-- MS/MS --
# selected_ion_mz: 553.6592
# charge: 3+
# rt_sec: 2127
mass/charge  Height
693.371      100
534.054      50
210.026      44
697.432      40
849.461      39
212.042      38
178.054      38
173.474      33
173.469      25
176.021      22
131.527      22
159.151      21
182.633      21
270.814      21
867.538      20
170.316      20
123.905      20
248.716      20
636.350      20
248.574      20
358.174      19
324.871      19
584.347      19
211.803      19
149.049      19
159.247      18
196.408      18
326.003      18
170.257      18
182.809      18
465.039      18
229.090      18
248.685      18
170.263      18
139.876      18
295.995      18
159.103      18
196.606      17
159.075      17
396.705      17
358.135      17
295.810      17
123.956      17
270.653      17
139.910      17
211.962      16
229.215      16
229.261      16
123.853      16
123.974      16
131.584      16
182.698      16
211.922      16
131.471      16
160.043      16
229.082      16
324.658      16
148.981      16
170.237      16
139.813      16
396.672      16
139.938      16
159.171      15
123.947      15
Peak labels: 584.347 [b5], 636.350 [y5], 693.371 [y6], 697.432 [b6], 849.461 [y8], 867.538 [b8]
Shortlist:
1. IPIYPILGVGSNLFR, strong, 90%
PTMs: none
Formula: C80H127N19O19
Monoisotopic mass: 1657.9556 Da
Mass error: +0.1 ppm
Share of listed intensity explained: 17%
Bonds covered: 6 of 14
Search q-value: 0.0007
Source protein: Phosphoenolpyruvate carboxylase (ppcA, Q1PXR4)
Order not shown by the fragments: I1-P5, S11-R15

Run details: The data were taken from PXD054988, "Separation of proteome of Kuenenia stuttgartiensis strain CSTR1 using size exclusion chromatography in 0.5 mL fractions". The sample originates from Candidatus Kuenenia stuttgartensis. Experimental condition: run type: fraction series; strain: CSTR1; material: cell extract; extract: size exclusion fraction F18 (0.5 mL); fraction: F18. Protein digestion was performed with trypsin. These are HCD spectra acquired on Orbitrap Fusion.